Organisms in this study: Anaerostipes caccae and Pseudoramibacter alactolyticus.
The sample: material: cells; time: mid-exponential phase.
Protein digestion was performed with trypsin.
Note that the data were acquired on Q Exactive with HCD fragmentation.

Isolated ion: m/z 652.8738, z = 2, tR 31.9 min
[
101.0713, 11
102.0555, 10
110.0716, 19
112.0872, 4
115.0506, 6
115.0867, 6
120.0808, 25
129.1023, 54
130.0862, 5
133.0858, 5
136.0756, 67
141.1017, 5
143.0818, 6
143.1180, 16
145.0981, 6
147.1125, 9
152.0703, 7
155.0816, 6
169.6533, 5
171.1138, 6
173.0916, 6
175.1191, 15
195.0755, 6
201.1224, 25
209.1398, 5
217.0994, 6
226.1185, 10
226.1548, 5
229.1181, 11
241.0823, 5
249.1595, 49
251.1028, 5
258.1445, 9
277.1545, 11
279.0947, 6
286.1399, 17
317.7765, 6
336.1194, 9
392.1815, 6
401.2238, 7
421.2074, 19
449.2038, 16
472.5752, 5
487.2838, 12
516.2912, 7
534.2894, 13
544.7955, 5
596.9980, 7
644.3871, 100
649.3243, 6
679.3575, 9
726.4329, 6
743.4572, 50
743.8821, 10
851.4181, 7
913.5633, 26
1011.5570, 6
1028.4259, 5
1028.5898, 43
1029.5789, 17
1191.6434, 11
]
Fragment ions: 147.1125: y1, 644.3871: y5, 743.4572: y6, 913.5633: y8, 1028.5898: y9, 1191.6434: y10, 277.1545: b2, 392.1815: b3, 449.2038: b4, 129.1023: y1-H2O, 130.0862: y1-NH3, 226.1548: y2-H2O, 726.4329: y6-NH3, 1011.5570: y9-NH3, 249.1595: a2, 421.2074: a4, 143.1180: int GI-CO, 171.1138: int GI, 286.1399: int N[Deamidated]GI, 336.1194: int YN[Deamidated]G, 112.0872: imm(R-NH3), 120.0808: imm(F), 136.0756: imm(Y)
Candidates, best first:
#1 IYN[Deamidated]GIVPFRPK, 0.99
PTMs: deamidation on N3; Elemental formula: C63H97N15O15; Theoretical neutral mass: 1303.7289 Da; Bond coverage: 7 of 10; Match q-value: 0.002; From protein: Butyryl-CoA:acetate CoA-transferase (HMP0721_2252, E6MJR7); Location: 55-65; Organism: Pseudoramibacter alactolyticus